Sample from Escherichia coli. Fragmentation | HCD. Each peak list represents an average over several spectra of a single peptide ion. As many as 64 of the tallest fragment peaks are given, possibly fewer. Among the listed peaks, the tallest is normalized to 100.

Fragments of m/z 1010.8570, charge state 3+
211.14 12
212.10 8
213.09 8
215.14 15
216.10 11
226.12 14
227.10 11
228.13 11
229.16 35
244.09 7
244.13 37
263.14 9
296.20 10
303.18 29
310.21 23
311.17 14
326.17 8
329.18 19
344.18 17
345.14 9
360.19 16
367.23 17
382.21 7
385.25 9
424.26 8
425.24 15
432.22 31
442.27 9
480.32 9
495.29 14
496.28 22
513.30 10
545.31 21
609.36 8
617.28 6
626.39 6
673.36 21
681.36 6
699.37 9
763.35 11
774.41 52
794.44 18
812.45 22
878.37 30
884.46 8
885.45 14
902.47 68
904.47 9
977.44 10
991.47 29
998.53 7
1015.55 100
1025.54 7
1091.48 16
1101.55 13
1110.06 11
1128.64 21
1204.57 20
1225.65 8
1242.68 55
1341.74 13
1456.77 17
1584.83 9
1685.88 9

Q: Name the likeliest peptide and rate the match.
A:
1. QSILALGEPGTFMTQDVNIIQTQIEQR	99%

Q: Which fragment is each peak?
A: 216.10 is b2; 227.10 is int(EP); 228.13 is int(NI); 244.09 is int(QD); 303.18 is y2; 311.17 is b3-H2O; 329.18 is b3; 345.14 is int(TQD); 385.25 is int(SILA); 424.26 is b4-H2O; 425.24 is b4-NH3; 432.22 is y3; 442.27 is b4; 495.29 is b5-H2O; 496.28 is b5-NH3; 513.30 is b5; 545.31 is y4; 609.36 is b6-NH3; 626.39 is b6; 673.36 is y5; 774.41 is y6; 794.44 is b8-H2O; 812.45 is b8; 884.46 is y7-H2O; 885.45 is y7-NH3; 902.47 is y7; 998.53 is y8-NH3; 1015.55 is y8; 1101.55 is y19-NH3 2+; 1110.06 is y19 2+; 1128.64 is y9; 1225.65 is y10-NH3; 1242.68 is y10; 1341.74 is y11; 1456.77 is y12; 1584.83 is y13; 1685.88 is y14

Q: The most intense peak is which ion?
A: The peak at m/z 1015.55 comes from y8, that is, the last 8 residues (IQTQIEQR), charge 1+.

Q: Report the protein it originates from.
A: Cell division protein FtsQ (ftsQ, P06136), residues 76 to 102.